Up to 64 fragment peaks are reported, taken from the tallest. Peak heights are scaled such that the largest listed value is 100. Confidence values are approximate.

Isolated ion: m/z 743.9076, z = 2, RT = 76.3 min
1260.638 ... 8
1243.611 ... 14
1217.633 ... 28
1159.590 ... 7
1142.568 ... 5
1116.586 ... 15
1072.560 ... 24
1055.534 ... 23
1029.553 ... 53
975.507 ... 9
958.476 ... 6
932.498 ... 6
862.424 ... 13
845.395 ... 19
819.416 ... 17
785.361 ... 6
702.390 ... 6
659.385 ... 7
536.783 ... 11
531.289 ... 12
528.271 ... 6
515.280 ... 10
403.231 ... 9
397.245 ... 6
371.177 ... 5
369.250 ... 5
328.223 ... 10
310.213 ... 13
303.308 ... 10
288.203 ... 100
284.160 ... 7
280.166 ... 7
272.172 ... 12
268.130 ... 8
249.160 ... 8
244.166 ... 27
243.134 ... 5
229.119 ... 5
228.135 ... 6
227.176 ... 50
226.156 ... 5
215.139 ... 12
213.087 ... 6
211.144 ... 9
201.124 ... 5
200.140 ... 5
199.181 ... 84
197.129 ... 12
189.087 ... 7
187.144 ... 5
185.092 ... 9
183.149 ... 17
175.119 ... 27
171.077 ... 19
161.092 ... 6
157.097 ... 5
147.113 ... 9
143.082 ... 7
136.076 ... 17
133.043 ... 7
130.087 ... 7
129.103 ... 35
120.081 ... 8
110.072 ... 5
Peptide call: ILTSPLC(cam)K(carb)QDLR
Estimated probability: 90%
Modifications: carbamidomethylation on C7 and carbamylation on K8; Chemical formula: C63H111N19O20S; Monoisotopic mass: 1485.7973 Da; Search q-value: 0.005; From protein: Uteroglobin (Scgb1a1, Q06318); Organism: Mus musculus; Precursor neutral mass: 1485.801 Da; Residues the ladder does not order: none
Fragment ions:
133.043  immonium C(cam)
157.097  internal SP-CO
161.092  internal TS-CO
171.077  internal TS-H2O
175.119  y1
183.149  internal PL-CO
185.092  internal SP
187.144  internal LT-CO
189.087  internal TS
197.129  internal LT-H2O
199.181  a2
201.124  internal DL-CO
211.144  internal PL
215.139  internal LT
227.176  b2
229.119  internal DL
288.203  y2
310.213  b3-H2O
328.223  b3
371.177  internal PLC(cam)
397.245  b4-H2O
403.231  y3
528.271  y8-NH3^2
531.289  y4
536.783  y8^2
702.390  y5
785.361  internal PLC(cam)K(carb)QD
845.395  y6-NH3
862.424  y6
958.476  y7-NH3
975.507  y7
1055.534  y8-NH3
1072.560  y8
1142.568  y9-NH3
1159.590  y9
1243.611  y10-NH3
1260.638  y10

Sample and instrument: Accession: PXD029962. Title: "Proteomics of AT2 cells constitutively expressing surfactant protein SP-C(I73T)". The sample was sourced from Mus musculus. enzyme=trypsin. The instrument was Q Exactive HF, and the fragmentation method was HCD.